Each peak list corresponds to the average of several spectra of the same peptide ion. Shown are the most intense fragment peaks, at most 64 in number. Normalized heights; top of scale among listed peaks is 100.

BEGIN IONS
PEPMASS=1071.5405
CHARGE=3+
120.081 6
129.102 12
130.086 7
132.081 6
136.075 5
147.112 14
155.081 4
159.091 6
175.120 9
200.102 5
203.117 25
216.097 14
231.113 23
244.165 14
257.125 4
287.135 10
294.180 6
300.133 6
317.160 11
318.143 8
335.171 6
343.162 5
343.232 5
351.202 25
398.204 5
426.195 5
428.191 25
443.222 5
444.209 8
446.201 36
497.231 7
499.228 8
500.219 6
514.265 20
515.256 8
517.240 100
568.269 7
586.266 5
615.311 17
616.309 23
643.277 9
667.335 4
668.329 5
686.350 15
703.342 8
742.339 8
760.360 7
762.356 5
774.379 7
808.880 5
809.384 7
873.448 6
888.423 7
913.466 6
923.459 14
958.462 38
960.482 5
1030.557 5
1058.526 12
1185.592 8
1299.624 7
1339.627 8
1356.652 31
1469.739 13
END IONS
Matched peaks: y9 at 958.462 | y13 at 1356.652 | y3 at 351.202 | y4 at 514.265 | y5 at 615.311 | y6 at 686.350 | y1 at 147.112 | b2 at 216.097 | y14 at 1469.739 | y1-H2O at 129.102 | b3 at 287.135 | internal-TNLD at 444.209 | y11 at 1185.592 | y13-NH3 at 1339.627 | y12 at 1299.624 | y1-NH3 at 130.086 | y2 at 294.180 | imm(F) at 120.081 | imm(Y) at 136.075 | internal-NLD at 343.162
Candidate peptides:
1. SQAVSGLN(hexnac)VAATNLDVIGNNIANSATYGFK (possible, 55%)
2. SQAVS(hexnac)GLNVAATNLDVIGNNIANSATYGFK (unlikely, 25%)
3. SQAVSGLNVAATN(hexnac)LDVIGNNIANSATYGFK (unlikely, 10%)
4. SQAVSGLNVAAT(hexnac)NLDVIGNNIANSATYGFK (unlikely, 5%)
These differ only in where the modification sits.

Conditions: The sample was sourced from Escherichia coli. The data were collected using HCD fragmentation.